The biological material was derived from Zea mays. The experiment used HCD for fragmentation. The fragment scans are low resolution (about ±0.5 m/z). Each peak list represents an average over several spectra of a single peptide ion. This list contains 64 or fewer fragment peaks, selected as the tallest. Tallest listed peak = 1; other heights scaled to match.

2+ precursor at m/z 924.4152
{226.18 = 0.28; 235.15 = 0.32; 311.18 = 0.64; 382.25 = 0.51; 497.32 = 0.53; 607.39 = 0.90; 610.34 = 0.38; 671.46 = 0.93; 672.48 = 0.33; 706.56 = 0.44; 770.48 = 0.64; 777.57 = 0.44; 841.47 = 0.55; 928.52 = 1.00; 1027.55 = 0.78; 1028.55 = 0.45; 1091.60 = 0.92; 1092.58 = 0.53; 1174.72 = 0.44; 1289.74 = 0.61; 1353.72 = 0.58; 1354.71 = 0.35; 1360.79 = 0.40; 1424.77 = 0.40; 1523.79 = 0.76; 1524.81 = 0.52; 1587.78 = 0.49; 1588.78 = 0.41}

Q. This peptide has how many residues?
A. 15 residues in total.

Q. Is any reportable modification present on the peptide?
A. Yes. Mods: oxidation on M2 and oxidation on M13.

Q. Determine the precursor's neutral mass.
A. (m/z − 1.00728) × 2 = 1846.816 Da.

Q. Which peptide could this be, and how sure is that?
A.
1. IM[+15.9949]YADFYSAVYDM[+15.9949]VK	0.99

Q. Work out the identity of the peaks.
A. 610.34 -> b5, 671.46 -> y5, 672.48 -> y5 M+1, 770.48 -> y6, 841.47 -> y7, 928.52 -> y8, 1091.60 -> y9, 1092.58 -> y9 M+1, 1353.72 -> y11, 1354.71 -> y11 M+1, 1424.77 -> y12, 1587.78 -> y13, 1588.78 -> y13 M+1

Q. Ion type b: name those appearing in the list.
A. b5.

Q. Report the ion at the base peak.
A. The signal at m/z 928.52 is annotated y8: the last 8 residues (SAVYDMVK), charge 1+.

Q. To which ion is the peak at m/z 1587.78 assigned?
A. Identity of m/z 1587.78: y13 - the last 13 residues (YADFYSAVYDMVK), charge 1+.